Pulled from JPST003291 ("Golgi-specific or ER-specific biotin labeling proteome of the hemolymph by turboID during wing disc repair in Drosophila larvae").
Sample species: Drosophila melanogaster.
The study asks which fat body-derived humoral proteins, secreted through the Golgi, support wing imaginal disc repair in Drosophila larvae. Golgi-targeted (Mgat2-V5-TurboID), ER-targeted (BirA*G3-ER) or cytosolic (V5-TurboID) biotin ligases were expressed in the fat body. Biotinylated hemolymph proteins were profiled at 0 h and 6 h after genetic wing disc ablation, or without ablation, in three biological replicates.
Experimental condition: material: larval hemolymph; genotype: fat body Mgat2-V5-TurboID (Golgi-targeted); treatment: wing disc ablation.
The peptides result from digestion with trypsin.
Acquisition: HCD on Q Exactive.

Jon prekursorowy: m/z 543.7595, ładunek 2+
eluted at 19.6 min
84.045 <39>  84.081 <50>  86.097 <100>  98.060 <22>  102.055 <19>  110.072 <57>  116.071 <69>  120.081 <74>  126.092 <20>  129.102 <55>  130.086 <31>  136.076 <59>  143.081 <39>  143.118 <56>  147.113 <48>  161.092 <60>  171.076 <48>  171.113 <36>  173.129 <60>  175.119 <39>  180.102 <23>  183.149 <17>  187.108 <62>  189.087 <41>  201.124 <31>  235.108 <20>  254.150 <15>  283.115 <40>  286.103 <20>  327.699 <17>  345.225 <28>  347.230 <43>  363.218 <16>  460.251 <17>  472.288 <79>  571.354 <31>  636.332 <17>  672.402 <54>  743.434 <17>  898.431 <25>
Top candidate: STDFAW(+31.99)TVK
Confidence in the match: probable, 85%
Monoisotopic mass: 1085.5029 Da
Mass error: +1.4 ppm
Explained intensity: 32%
Bonds covered: 4 of 8
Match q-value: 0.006
Species: Drosophila melanogaster
Measured neutral mass: 1085.504 Da
Peak annotations: imm F (120.081); a2 (161.092); y1-H2O (129.102); imm K-NH3 (84.081); y1 (147.113); b2-H2O (171.076); y3 (347.230); b2 (189.087); y1-NH3 (130.086); y7 (898.431); b3-H2O (286.103); y5 (636.332)